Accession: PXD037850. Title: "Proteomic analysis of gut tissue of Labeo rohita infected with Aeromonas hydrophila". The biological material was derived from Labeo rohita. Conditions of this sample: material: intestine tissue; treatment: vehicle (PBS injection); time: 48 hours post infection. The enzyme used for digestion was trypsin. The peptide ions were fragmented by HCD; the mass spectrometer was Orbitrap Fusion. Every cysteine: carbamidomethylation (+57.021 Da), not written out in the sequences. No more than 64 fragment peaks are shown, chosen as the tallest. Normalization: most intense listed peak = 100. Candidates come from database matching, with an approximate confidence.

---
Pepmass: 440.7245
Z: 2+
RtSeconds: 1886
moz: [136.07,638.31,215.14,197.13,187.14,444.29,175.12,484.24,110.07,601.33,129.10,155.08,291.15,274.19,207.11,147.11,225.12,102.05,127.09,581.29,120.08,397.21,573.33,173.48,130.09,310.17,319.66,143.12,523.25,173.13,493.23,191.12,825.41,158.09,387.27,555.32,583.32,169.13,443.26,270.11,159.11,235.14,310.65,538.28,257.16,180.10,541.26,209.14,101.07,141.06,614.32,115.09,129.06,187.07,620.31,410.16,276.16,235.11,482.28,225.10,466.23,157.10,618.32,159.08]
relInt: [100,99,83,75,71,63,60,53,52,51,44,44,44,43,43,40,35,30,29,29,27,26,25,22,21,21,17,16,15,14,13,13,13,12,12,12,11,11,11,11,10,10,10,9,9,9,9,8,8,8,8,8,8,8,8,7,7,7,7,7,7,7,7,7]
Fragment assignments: y1 = 147.11 | y2 = 310.17 | y5 = 581.29 | y5^2 = 291.15 | y6 = 638.31 | y6^2 = 319.66 | b4 = 397.21 | b5 = 484.24 | y1-H2O = 129.10 | y1-NH3 = 130.09 | y6-H2O^2 = 310.65 | b2-H2O = 225.12 | b5-H2O = 466.23 | a1 = 102.05 | a2 = 215.14 | imm(Y) = 136.07
Best candidate: ELGPSSYK
Certainty: near certain, 99%
Chemical formula: C39H61N9O14; Monoisotopic mass: 879.4338 Da; Error: +0.7 ppm; Explained intensity: 41%; Residues whose order the peaks leave open: E1-L2